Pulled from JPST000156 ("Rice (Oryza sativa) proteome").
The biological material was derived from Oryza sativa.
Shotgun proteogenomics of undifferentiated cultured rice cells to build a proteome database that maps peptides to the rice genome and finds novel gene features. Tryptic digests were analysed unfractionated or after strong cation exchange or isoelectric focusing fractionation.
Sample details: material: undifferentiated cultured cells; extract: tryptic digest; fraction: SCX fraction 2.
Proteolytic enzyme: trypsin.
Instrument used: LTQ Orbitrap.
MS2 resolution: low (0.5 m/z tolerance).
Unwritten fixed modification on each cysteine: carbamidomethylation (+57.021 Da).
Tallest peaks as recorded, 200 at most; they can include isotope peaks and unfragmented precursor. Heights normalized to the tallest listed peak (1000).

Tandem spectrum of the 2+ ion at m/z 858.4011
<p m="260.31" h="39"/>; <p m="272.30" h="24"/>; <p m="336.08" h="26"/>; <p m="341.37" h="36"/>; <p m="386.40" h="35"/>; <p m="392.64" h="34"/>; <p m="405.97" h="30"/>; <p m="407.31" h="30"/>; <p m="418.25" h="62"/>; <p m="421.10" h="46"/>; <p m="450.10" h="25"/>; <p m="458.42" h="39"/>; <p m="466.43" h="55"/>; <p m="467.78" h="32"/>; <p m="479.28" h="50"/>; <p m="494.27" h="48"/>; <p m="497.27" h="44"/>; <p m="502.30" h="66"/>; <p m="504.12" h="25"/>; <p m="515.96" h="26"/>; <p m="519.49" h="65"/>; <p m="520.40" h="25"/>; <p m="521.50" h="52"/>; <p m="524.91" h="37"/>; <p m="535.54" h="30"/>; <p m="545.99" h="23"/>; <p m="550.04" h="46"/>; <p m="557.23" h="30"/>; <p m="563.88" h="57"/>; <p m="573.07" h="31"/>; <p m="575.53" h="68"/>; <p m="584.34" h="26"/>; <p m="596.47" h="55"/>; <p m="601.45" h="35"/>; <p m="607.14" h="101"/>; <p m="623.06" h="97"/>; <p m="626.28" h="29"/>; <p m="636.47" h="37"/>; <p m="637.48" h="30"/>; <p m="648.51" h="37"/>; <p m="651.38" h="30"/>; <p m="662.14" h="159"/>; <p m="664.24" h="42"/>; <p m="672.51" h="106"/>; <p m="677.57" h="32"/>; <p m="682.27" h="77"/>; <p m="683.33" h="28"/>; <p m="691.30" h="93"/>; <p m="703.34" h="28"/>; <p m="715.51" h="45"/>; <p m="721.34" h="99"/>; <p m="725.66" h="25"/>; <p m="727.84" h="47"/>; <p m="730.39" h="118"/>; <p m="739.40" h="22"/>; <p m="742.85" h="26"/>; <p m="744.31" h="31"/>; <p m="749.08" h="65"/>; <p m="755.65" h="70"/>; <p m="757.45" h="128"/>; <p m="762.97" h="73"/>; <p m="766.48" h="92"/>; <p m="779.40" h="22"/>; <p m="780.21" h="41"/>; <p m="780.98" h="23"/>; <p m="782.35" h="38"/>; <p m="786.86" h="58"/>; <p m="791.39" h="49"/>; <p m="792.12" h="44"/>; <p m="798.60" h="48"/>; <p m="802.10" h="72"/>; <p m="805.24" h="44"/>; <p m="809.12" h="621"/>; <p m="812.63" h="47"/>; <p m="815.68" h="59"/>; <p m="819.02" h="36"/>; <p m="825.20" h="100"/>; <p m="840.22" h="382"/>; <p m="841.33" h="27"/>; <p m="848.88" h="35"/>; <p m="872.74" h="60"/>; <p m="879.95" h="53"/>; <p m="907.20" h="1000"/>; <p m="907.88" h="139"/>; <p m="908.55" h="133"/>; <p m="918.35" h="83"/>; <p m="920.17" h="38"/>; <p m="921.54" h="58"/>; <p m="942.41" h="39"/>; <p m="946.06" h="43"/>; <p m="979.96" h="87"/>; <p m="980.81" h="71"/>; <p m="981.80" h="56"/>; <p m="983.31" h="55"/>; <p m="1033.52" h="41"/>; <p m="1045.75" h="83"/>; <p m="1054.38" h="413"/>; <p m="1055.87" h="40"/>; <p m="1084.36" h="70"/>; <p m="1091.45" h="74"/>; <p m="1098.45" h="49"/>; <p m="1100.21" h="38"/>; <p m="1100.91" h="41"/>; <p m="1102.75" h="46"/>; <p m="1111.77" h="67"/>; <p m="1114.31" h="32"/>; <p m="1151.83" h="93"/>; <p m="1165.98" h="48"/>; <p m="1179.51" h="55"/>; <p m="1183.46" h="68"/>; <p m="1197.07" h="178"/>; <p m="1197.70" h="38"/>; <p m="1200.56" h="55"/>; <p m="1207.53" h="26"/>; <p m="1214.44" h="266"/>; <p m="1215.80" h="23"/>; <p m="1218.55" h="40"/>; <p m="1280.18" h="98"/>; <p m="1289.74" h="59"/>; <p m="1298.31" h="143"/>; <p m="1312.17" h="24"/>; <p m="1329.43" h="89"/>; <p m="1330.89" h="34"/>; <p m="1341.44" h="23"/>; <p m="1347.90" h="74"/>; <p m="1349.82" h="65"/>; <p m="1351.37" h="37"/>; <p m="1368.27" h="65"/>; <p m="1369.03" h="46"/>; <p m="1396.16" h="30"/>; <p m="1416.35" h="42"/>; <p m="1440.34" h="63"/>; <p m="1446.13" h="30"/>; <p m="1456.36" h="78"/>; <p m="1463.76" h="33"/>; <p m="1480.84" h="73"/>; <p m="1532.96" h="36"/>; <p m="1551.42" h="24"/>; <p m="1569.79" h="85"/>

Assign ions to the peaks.
y4 at 418.25; y6 at 682.27; y8 at 907.20; y9 at 1054.38; y10 at 1214.44; y11 at 1329.43; y13^2 at 766.48; b6 at 662.14; b7 at 809.12; b11 at 1298.31; b13 at 1456.36; y6-H2O at 664.24; y13-H2O^2 at 757.45; b11-H2O at 1280.18; b12-H2O at 1351.37; b14-H2O at 1551.42; y6 M+1 at 683.33

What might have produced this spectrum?
IADSDCFPQYTASLK
P(correct): 99%